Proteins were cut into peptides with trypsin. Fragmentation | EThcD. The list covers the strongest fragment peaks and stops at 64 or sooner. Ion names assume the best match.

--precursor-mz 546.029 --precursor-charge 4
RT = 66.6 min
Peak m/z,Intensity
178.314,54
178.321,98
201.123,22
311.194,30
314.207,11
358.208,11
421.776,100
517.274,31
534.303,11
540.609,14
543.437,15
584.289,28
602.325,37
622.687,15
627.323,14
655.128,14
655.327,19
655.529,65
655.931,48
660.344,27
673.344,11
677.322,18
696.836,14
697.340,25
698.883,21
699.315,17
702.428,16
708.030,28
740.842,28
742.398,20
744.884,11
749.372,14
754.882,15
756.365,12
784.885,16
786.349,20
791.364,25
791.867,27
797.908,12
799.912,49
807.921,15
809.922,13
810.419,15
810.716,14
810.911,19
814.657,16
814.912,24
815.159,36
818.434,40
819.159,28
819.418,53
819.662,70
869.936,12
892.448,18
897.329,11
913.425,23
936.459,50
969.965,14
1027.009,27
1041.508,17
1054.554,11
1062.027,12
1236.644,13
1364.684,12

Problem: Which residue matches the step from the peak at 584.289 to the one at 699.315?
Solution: A gap of 115.026 fits aspartate (D), residue mass 115.027.

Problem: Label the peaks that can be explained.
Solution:
807.921 y14++
702.428 z6
534.303 z9++ +VHE
698.883 z12++ +ELS
742.398 z13++ +S
799.912 z14++ +D
936.459 z17++ +SAD
311.194 c2 +HR
584.289 c5 +SAD
699.315 c6 +D
786.349 c7 +S
740.842 c13++
791.364 c14++ +T
913.425 c16++ +FP
969.965 c17++ +L
791.867 c14++ M+1

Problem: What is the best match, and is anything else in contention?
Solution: HRSADDSELSVHETFPLLK, confident

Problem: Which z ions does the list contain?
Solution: z6, z9, z12, z13, z14 and z17.

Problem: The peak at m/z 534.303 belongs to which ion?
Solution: The m/z 534.303 peak is z9++, meaning the last 9 residues (VHETFPLLK), charge 2+.

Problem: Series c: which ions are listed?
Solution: c2, c5, c6, c7, c13, c14, c16 and c17.